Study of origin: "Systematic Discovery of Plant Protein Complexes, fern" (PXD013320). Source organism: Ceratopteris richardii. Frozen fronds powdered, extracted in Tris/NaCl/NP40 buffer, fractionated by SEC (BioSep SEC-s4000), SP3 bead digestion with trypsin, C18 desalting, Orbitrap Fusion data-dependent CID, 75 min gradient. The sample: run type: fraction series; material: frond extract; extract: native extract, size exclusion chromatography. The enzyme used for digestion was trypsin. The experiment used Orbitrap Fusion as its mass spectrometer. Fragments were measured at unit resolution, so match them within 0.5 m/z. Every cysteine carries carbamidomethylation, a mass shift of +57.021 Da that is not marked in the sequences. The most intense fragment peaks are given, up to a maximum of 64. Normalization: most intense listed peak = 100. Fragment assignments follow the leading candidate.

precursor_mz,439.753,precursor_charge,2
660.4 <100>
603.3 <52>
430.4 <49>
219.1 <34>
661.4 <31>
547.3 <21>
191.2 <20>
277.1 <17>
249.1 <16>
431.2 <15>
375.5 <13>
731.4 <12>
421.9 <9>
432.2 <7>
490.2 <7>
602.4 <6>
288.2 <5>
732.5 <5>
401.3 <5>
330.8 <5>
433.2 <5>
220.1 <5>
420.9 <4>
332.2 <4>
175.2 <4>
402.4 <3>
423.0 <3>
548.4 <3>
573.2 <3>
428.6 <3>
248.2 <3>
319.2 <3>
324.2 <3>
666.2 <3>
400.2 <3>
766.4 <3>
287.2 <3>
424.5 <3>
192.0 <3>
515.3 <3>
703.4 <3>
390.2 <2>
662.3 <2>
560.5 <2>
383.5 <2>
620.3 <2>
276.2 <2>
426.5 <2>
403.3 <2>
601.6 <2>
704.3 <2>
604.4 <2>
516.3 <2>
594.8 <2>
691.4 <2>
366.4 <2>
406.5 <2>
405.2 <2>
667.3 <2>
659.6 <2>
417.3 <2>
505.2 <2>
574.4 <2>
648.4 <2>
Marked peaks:
191.2  a2
219.1  b2
248.2  y2
319.2  y3
332.2  b3
430.4  p-H2O^2
547.3  y5
548.4  y5 isotope
560.5  b5
603.3  a6
660.4  y6
661.4  y6 isotope
731.4  y7
What it could be: {"FALDIATK": 0.99}
Modified residues: none
Elemental formula: C41H67N9O12
Cleavages seen: 5 of 7
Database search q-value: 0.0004
Protein's organism: Ceratopteris richardii
Measured neutral mass: 877.491 Da
Order taken from the database: D4-I5, T7-K8